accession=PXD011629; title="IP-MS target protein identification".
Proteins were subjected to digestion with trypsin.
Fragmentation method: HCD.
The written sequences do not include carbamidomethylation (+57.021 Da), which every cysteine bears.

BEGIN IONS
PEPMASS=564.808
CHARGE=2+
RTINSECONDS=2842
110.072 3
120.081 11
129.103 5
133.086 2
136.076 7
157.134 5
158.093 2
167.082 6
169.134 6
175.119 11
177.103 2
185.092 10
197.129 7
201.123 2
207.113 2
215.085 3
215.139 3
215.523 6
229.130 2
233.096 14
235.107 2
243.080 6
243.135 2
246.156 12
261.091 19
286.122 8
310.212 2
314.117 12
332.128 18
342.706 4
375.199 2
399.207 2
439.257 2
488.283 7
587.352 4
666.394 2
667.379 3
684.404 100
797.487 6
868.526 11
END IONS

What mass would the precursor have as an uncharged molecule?
1127.601 Da, from (m/z − 1.00728) × 2.

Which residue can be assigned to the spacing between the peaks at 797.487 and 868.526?
Gap 71.039: alanine (A), residue mass 71.037.

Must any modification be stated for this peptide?
None to report.

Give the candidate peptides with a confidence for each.
EMAIPVLEAR
Match confidence: 99%

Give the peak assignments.
684.404 [y6], 261.091 [b2], 332.128 [b3], 233.096 [a2], 314.117 [b3-18], 246.156 [y2], 868.526 [y8], 175.119 [y1], 488.283 [y4], 197.129 [int. PV], 169.134 [int. PV-28], 797.487 [y7], 243.080 [b2-18], 587.352 [y5], 342.706 [y6^2+], 667.379 [y6-17], 215.139 [int. LE-28], 439.257 [int. PVLE], 310.212 [int. IPV], 375.199 [y3], 243.135 [int. LE], 158.093 [y1-17], 229.130 [y2-17], 666.394 [y6-18]

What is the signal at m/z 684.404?
The ion y6 accounts for m/z 684.404: the last 6 residues (PVLEAR), charge 1+.

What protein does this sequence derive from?
Delta-1-pyrroline-5-carboxylate synthase (ALDH18A1, P54886, Homo sapiens), residues 150 to 159.

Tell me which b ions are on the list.
b2 and b3.

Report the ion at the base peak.
The m/z 684.404 peak is y6, meaning the last 6 residues (PVLEAR), charge 1+.